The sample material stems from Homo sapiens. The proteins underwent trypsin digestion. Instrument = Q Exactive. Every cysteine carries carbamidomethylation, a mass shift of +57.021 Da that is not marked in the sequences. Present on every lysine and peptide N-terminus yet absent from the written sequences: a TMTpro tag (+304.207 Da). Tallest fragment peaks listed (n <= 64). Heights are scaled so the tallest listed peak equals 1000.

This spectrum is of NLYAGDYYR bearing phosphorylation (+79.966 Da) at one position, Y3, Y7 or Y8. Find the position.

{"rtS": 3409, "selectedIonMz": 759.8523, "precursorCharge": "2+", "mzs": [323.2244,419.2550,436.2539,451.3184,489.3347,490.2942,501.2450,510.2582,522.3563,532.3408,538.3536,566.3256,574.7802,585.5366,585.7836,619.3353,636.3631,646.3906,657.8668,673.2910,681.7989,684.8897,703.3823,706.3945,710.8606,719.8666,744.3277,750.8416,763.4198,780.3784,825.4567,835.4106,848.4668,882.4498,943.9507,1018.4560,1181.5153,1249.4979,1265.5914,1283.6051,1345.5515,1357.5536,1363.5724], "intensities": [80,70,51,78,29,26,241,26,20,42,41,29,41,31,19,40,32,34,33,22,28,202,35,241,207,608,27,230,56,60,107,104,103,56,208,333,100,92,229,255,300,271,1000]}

The modification is located at Y3, i.e. NLY[+79.9663]AGDYYR. Y3 accounts for y3 at 501.2450, y6 at 744.3277 and b6 at 1018.4560, which Y7 cannot do. Take y3 at 501.2450, b6 at 1018.4560 and b7 at 1181.5153: this evidence fits Y3 and not Y8.

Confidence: near certain, 99%
Marked peaks:
1018.4560  b6
501.2450  y3
750.8416  parent-H2O²⁺
710.8606  parent-H3PO4²⁺
1181.5153  b7
419.2550  b1
532.3408  b2
744.3277  y6
673.2910  y5